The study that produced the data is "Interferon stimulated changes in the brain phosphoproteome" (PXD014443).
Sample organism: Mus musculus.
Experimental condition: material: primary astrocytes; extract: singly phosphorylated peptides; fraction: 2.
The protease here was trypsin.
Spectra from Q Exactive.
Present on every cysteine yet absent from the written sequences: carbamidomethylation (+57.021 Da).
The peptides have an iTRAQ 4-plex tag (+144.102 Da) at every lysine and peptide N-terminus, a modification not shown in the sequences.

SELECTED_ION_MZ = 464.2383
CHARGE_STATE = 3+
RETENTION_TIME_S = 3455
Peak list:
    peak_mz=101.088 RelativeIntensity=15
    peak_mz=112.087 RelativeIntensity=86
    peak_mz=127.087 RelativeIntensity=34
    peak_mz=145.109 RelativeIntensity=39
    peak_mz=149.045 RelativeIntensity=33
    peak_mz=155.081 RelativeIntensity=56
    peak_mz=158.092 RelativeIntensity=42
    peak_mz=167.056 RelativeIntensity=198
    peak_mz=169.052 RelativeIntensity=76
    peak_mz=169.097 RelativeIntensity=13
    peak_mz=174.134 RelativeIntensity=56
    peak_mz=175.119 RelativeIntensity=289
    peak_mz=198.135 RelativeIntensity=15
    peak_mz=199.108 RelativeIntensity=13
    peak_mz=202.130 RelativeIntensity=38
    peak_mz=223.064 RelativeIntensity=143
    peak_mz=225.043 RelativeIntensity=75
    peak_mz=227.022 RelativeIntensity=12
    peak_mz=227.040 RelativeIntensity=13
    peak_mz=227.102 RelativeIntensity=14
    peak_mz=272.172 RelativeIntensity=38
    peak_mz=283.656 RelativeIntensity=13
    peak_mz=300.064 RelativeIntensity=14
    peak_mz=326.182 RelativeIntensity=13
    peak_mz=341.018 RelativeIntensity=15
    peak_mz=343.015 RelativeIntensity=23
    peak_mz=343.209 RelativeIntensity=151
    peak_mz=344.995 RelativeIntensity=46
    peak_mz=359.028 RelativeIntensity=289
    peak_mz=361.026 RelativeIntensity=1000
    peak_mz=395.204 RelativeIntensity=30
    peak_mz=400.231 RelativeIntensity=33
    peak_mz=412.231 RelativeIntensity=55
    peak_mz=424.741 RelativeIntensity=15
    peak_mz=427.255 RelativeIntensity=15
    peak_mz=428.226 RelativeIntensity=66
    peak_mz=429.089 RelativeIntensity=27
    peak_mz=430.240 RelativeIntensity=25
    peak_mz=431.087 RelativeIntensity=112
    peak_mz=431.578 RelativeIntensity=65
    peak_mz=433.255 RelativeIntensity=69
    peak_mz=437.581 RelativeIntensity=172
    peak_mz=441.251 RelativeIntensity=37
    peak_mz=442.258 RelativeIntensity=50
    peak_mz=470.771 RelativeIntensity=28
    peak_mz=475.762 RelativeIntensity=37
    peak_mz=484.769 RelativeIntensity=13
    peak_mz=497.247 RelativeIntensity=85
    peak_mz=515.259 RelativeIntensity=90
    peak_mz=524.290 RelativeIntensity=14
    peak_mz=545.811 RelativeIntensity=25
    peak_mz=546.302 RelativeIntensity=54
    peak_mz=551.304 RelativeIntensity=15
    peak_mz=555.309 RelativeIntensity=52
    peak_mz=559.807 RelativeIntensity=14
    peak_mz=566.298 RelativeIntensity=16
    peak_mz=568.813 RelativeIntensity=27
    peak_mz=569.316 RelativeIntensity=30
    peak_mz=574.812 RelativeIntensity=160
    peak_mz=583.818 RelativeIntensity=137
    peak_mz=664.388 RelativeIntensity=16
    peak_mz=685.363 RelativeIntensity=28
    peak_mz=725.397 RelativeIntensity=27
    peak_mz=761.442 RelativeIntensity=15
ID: GPESPLRS[Phospho]PAR, probable
Monoisotopic mass: 1389.6888 Da | Precursor mass error: +3.1 ppm | Bond coverage: 7 of 10 | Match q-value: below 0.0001 | Protein's organism: Mus musculus | Neutral mass: 1389.693 Da
Interpreted peaks: [(175.119, "y1"), (343.209, "y3"), (202.130, "b1"), (428.226, "b3"), (515.259, "b4"), (725.397, "b6"), (441.251, "b7^2"), (158.092, "y1-NH3"), (326.182, "y3-NH3"), (412.231, "y4-H3PO4"), (433.255, "y8-H3PO4^2"), (546.302, "y10-H3PO4^2"), (497.247, "b4-H2O"), (475.762, "b8-H3PO4^2"), (524.290, "b9-H3PO4^2"), (559.807, "b10-H3PO4^2"), (174.134, "a1"), (400.231, "a3"), (431.578, "p-H3PO4^3"), (112.087, "imm R-NH3"), (145.109, "whole tag")]